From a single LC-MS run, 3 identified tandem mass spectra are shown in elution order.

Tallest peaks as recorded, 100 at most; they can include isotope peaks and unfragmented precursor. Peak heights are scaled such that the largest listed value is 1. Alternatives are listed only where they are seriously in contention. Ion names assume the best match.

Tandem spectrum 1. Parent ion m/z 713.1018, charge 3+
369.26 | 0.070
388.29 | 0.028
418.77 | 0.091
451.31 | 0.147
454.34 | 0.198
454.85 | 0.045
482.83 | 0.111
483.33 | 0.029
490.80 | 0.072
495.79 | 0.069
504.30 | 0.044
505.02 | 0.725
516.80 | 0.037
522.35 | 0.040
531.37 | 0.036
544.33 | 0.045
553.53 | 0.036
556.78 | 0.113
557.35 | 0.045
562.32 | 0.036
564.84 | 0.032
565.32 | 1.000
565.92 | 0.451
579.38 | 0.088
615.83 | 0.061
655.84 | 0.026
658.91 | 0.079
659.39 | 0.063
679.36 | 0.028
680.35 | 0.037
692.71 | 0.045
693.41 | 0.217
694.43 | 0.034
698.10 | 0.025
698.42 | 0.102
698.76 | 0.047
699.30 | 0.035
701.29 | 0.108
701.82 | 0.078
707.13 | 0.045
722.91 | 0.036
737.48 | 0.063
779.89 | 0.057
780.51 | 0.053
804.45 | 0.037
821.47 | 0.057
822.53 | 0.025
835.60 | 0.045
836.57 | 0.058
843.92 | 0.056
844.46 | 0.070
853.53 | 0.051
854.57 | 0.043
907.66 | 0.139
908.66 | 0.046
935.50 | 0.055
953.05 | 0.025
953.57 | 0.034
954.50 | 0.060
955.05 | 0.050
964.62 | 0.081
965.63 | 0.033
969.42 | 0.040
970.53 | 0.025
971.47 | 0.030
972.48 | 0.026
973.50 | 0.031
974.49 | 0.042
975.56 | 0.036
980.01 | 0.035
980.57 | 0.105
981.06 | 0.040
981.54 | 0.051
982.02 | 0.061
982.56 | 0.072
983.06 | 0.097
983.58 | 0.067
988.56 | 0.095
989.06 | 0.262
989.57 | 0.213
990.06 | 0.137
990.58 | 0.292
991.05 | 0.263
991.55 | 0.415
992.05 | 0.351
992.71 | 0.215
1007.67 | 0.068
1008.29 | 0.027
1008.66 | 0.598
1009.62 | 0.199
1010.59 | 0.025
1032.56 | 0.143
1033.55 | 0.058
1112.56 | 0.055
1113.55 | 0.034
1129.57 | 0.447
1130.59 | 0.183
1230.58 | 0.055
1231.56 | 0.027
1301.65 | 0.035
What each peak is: 451.31 is y1, 579.38 is y2, 693.41 is y3, 821.47 is y4, 935.50 is y5, 1032.56 is y6, 516.80 is y6++, 1129.57 is y7, 565.32 is y7++, 1230.58 is y8, 615.83 is y8++, 1301.65 is y9, 701.29 is y10++, 737.48 is b1, 836.57 is b2, 418.77 is b2++, 907.66 is b3, 454.34 is b3++, 1008.66 is b4, 505.02 is b4++, 658.91 is b7++, 722.91 is b8++, 562.32 is y2-NH3, 804.45 is y4-NH3, 990.58 is b4-H2O, 991.55 is b4-NH3, 694.43 is y3 13C, 822.53 is y4 13C, 908.66 is b3 13C, 1009.62 is b4 13C, 1033.55 is y6 13C, 1130.59 is y7 13C, 1231.56 is y8 13C
Ranked matches: {"[TMTpro]-K[TMTpro]VATPPNQNQK[TMTpro]": 0.99}
Chemical formula: C76[13C]21H164N20[15N]6O26
Monoisotopic mass: 2136.2837 Da
Bonds covered: 10 of 10
Protein match: Transmembrane protein 214 (TMEM214, Q6NUQ4)
Protein positions: 94-104

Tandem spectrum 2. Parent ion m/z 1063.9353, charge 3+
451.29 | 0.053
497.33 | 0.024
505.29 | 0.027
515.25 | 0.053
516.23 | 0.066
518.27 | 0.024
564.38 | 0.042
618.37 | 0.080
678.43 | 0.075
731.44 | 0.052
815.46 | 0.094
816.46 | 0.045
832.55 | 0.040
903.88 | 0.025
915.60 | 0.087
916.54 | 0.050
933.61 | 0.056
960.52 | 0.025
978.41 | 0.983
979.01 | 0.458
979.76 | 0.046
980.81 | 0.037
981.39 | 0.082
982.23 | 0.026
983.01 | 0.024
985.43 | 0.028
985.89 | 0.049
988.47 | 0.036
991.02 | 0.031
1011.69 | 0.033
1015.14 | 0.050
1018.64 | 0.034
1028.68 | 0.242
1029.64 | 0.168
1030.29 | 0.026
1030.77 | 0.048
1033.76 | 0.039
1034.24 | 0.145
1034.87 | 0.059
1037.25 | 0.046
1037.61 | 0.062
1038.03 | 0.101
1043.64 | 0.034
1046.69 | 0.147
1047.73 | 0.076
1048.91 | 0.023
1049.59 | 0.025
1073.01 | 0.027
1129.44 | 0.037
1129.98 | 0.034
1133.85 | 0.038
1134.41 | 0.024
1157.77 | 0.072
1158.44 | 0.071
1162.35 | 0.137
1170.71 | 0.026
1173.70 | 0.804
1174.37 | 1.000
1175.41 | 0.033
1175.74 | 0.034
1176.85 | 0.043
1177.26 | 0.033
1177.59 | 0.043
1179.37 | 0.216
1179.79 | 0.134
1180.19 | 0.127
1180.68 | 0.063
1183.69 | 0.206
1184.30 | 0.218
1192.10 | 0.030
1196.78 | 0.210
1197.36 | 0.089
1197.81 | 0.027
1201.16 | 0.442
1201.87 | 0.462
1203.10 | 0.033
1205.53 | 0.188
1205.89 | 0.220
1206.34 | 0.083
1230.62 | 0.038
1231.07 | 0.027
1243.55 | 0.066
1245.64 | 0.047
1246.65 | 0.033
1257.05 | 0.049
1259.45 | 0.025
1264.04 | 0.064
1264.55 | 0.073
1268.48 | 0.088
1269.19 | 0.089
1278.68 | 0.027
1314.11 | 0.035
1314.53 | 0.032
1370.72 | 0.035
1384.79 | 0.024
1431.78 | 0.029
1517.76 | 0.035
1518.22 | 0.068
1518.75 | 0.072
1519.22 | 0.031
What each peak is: 451.29 is y1, 564.38 is y2, 678.43 is y3, 815.46 is y4, 1245.64 is y8, 1431.78 is y9, 1179.79 is y18++, 505.29 is b2, 618.37 is b3, 731.44 is b4, 832.55 is b5, 933.61 is b6, 1046.69 is b7, 1384.79 is b10, 915.60 is b6-H2O, 1028.68 is b7-H2O, 816.46 is y4 13C, 916.54 is b6-H2O 13C, 1047.73 is b7 13C, 1246.65 is y8 13C
Ranked matches: {"[TMTpro]-SLLLTTIPQIGSTEWSETLHNLK[TMTpro]": 0.90}
Chemical formula: C132[13C]14H239N31[15N]4O43
Monoisotopic mass: 3188.7942 Da
Bonds covered: 13 of 22
Protein match: S-methyl-5'-thioadenosine phosphorylase (MTAP, Q13126)
Protein positions: 249-271

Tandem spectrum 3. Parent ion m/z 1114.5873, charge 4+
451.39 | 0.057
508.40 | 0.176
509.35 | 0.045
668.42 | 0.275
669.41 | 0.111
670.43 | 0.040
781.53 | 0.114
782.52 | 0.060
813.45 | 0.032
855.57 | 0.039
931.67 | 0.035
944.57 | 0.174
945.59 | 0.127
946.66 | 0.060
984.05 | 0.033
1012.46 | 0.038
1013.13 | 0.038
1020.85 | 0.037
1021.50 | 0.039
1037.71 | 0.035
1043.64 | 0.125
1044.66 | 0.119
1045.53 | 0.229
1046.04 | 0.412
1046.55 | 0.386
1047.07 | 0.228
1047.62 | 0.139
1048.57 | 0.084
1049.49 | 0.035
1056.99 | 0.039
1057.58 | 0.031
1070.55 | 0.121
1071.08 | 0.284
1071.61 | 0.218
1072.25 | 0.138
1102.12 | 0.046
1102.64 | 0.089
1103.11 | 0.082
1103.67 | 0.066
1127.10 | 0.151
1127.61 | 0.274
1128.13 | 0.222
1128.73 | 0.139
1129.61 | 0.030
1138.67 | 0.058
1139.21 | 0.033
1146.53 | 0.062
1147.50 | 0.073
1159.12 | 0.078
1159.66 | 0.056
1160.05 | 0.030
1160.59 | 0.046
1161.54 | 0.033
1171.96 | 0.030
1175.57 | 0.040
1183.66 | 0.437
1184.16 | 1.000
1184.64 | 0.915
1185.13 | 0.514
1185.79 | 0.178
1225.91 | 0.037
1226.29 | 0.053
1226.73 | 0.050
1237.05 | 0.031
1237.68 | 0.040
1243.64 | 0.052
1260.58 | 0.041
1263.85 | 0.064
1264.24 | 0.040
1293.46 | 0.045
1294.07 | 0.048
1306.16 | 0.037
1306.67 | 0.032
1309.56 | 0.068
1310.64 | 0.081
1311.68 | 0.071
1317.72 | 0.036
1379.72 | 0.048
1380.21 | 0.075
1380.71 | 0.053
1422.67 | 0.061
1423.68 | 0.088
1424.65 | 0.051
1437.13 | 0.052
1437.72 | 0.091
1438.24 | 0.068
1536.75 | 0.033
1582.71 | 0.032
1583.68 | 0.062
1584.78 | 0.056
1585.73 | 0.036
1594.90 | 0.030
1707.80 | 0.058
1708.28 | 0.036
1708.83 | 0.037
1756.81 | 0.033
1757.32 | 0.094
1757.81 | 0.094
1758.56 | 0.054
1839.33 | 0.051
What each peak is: 451.39 is y1, 508.40 is y2, 668.42 is y3, 781.53 is y4, 944.57 is y5, 1043.64 is y6, 1045.53 is y15++, 1102.12 is y16++, 813.45 is b4, 1070.55 is b17++, 1127.10 is b18++, 1183.66 is b19++, 1138.67 is y7-H2O, 509.35 is y2 13C, 669.41 is y3 13C, 782.52 is y4 13C, 945.59 is y5 13C
Ranked matches: {"[TMTpro]-HLEEPLSLQELDTSSGVLLPFFDPDTNIVYLC[Carbamidomethyl]GK[TMTpro]": 0.90}
Chemical formula: C190[13C]14H318N42[15N]4O62S
Monoisotopic mass: 4454.3217 Da
Bonds covered: 10 of 33
Protein match: Coronin-1A (CORO1A, P31146)
Protein positions: 254-287

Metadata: Sample source (organism): Homo sapiens. Sample conditions: strain: Ramos; material: cells; extract: streptavidin enrichment of probe-labelled proteins (protein-directed ABPP); method: TMT multiplex, MS3, Orbitrap; multiplexed conditions: DMSO or competitors FWG-1A, FWG-1B, FWG-2A, FWG-2B (50 µM, 3 h) followed by alkyne probes FWG-3A, FWG-3B, FWG-4A, FWG-4B (10 µM, 1 h); fraction: 10. Peptides were generated by digestion with trypsin. Method used for fragmentation: CID. Fragment tolerance: 0.5 m/z.